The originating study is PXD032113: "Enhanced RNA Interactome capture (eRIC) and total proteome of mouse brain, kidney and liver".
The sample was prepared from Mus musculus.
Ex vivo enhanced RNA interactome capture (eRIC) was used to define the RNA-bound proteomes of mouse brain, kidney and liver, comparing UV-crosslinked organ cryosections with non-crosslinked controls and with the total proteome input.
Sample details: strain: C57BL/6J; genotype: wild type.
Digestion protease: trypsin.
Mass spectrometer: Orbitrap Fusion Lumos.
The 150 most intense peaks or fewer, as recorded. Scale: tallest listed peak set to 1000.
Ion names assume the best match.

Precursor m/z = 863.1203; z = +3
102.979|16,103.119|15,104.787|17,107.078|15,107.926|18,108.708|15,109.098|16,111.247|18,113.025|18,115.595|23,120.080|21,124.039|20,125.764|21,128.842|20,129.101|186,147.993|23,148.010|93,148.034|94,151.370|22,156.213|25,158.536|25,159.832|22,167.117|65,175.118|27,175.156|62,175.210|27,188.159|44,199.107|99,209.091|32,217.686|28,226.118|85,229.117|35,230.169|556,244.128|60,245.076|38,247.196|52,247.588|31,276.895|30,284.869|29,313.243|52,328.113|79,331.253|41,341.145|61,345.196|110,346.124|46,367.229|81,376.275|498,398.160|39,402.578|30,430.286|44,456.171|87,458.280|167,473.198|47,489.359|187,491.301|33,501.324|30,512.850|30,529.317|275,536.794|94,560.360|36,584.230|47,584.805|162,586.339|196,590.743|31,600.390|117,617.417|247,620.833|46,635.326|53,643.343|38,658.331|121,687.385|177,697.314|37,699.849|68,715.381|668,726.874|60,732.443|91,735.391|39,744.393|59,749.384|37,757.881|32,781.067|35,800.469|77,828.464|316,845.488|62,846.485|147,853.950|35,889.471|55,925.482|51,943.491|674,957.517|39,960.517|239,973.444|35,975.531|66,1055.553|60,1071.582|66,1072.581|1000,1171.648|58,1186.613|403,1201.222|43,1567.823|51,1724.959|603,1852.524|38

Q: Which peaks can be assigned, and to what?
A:
| m/z | ion |
|---|---|
| 376.275 | y1 |
| 489.359 | y2 |
| 617.417 | y3 |
| 732.443 | y4 |
| 846.485 | y5 |
| 975.531 | y6 |
| 1072.581 | y7 |
| 536.794 | y7²⁺ |
| 1171.648 | y8 |
| 229.117 | b2 |
| 1071.582 | b8 |
| 1186.613 | b9 |
| 658.331 | b10²⁺ |
| 600.390 | y3-NH3 |
| 957.517 | y6-H2O |
| 1055.553 | y7-NH3 |
| 584.805 | b9-H2O²⁺ |
| 699.849 | b11-H2O²⁺ |
| 749.384 | b12-H2O²⁺ |
| 328.113 | internal DET-H2O |
| 341.145 | internal PEN |
| 346.124 | internal DET |
| 456.171 | internal PEND |
| 584.230 | internal PENDQ |
| 697.314 | internal PENDQI |
| 230.169 | tag ion |

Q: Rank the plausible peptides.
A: DLAGELDK(+229.16)DETVPENDQIK(+229.16)
Assignment confidence: 0.99
Next best: none close